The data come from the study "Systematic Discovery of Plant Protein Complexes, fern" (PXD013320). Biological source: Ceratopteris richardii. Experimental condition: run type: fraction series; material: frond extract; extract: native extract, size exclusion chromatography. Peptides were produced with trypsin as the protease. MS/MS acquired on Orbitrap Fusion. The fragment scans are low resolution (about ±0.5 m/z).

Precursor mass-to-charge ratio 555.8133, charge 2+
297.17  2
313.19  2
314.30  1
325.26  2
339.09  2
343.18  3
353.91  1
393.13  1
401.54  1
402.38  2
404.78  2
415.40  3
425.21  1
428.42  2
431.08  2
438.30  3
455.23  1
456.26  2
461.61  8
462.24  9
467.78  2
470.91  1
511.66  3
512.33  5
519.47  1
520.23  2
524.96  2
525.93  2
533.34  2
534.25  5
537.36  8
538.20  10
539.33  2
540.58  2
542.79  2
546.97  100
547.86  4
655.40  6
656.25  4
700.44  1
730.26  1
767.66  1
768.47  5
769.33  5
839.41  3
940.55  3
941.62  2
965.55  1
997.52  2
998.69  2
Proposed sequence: IGTAIFDVFK
Confidence: 0.99
Chemical formula: C54H83N11O14
Theoretical neutral mass: 1109.6121 Da
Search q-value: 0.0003
Source protein: Succinate--CoA ligase [ADP-forming] subunit alpha, mitochondrial (KP509_03G102700, A0A8T2V9Z0)
Position in protein: 306-315
Taxon: Ceratopteris richardii
Order not fixed by the main ion series: F6-K10
Matched peaks:
- 325.26: b4-H2O
- 343.18: b4
- 438.30: b5-H2O
- 462.24: y8-H2O(2+) or y8-NH3(2+)
- 546.97: prec-H2O(2+)
- 655.40: y5
- 768.47: y6
- 839.41: y7
- 940.55: y8
- 941.62: y8 iso1
- 997.52: y9